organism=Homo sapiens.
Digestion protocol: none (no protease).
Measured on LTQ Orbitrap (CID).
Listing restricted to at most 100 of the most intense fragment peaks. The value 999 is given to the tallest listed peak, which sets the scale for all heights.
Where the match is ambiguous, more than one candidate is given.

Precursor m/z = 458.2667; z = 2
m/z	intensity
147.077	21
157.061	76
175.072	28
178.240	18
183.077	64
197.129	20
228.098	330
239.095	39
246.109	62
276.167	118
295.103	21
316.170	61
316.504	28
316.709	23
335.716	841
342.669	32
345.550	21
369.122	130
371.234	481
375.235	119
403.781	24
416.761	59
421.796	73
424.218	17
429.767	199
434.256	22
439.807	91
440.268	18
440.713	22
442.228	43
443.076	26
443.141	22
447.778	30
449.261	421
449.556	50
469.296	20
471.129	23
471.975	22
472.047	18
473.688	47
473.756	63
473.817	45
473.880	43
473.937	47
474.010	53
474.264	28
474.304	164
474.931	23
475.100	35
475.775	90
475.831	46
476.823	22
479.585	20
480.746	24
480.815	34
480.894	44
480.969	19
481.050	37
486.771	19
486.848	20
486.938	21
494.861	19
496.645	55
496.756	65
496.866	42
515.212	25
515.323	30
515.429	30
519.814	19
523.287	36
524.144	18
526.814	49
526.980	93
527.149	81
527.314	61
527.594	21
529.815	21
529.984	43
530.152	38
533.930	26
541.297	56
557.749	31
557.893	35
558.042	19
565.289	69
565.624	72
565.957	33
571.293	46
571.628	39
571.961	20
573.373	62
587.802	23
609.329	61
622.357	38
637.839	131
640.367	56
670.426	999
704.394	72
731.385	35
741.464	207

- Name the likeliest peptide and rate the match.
  SSAPVVVTR (confident, 99%)

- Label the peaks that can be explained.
  276.167  y(2) +TR
375.235  y(3) +V
474.304  y(4) +V
573.373  y(5) +V
670.426  y(6) +P
335.716  y(6)^2
741.464  y(7) +A
371.234  y(7)^2
175.072  b(2) +SS
246.109  b(3) +A
442.228  b(5) +PV
541.297  b(6) +V
640.367  b(7) +V
157.061  b(2)-H2O
228.098  b(3)-H2O
424.218  b(5)-H2O
523.287  b(6)-H2O
622.357  b(7)-H2O
147.077  a(2)
449.261  parent-H2O^2
197.129  int PV

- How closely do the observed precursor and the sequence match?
  By calculation the m/z is 458.2665, which means an error of +0.3 ppm.

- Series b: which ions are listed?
  b2, b3, b5, b6 and b7.

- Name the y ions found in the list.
  y2, y3, y4, y5, y6 and y7.